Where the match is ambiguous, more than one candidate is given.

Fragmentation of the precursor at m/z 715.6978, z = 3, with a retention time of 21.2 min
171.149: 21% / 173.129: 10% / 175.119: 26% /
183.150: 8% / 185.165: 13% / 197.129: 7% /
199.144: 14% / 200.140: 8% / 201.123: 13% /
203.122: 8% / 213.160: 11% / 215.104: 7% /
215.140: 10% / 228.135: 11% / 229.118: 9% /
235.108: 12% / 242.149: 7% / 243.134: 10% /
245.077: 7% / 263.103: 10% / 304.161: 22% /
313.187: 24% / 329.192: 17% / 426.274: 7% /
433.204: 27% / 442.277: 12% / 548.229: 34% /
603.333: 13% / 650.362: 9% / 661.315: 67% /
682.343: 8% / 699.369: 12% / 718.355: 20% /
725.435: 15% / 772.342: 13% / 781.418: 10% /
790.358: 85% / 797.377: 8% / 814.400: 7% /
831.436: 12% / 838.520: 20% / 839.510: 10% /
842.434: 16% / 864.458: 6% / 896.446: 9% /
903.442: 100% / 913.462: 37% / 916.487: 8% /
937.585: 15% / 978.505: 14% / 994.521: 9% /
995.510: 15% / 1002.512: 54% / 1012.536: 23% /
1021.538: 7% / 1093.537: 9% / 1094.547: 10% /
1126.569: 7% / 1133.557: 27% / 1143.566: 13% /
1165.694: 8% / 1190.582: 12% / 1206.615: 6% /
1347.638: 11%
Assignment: VVNLGDSVEVMVLEIDEER (99%)
Modifications: none | Molecular formula: C91H153N23O34S | Mass error: +2.1 ppm | Bonds covered: 13 of 18 | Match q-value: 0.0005
Fragment assignments:
903.44  y7+
790.36  y6+
661.32  y5+
1002.51  y8+
913.46  b9+
548.23  y4+
1133.56  y9+
433.20  y3+
175.12  y1+
313.19  b3+
1012.54  b10+
304.16  y2+
171.15  a2+
995.51  b10-NH3+
199.14  b2+
772.34  y6-H2O+
185.17  VL-CO internal
1143.57  b11+
201.12  VE-CO internal
228.14  NL internal
213.16  VL internal
215.14  LE-CO internal
243.13  LE internal
994.52  b10-H2O+
229.12  VE internal
200.14  NL-CO internal
426.27  b4+
245.08  DE internal

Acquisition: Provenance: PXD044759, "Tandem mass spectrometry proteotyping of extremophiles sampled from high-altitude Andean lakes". Sample conditions: organism: unclassified Chromatiaceae bacterium; strain: isolate SS13; material: cells. The peptides come from proteins digested with trypsin. Data were collected on Q Exactive HF.